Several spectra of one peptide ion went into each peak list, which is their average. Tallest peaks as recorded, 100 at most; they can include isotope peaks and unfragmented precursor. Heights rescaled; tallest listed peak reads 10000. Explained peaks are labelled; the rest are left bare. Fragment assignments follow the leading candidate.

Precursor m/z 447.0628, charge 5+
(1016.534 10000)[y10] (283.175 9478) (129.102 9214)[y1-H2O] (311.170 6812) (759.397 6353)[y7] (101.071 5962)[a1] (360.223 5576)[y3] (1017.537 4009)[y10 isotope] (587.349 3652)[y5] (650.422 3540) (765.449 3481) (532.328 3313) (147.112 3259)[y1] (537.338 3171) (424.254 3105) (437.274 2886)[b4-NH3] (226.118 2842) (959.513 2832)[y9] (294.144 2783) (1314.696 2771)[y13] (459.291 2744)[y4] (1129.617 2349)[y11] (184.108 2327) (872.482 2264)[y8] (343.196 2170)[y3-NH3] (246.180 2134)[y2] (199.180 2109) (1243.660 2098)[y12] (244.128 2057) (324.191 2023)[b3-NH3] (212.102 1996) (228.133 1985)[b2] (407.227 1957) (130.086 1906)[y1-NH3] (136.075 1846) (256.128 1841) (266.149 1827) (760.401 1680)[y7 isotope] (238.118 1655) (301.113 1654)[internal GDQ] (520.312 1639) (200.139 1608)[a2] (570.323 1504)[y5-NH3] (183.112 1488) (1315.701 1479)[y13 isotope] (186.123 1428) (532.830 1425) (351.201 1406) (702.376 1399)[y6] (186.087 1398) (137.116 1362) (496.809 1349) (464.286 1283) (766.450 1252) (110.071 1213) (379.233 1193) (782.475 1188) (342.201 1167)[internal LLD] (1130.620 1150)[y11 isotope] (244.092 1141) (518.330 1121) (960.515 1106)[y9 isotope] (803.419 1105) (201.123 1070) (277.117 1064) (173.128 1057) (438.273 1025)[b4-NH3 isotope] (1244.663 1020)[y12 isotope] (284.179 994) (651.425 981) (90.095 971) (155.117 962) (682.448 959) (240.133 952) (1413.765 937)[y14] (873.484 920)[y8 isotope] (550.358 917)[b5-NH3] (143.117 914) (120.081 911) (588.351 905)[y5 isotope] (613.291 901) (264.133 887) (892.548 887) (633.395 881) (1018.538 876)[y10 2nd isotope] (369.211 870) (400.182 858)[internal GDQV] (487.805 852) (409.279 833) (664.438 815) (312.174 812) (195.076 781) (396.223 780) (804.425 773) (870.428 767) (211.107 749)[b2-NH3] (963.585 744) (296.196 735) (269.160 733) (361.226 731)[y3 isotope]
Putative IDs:
  QVILLDK[+8.0142]VANLGSLGDQVNVK 99%
Chemical formula: C92[13C]6H171N25[15N]2O31
Matched intensity: 49%
Species: Escherichia coli

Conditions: The sample was obtained from Escherichia coli. The spectra were recorded with HCD fragmentation.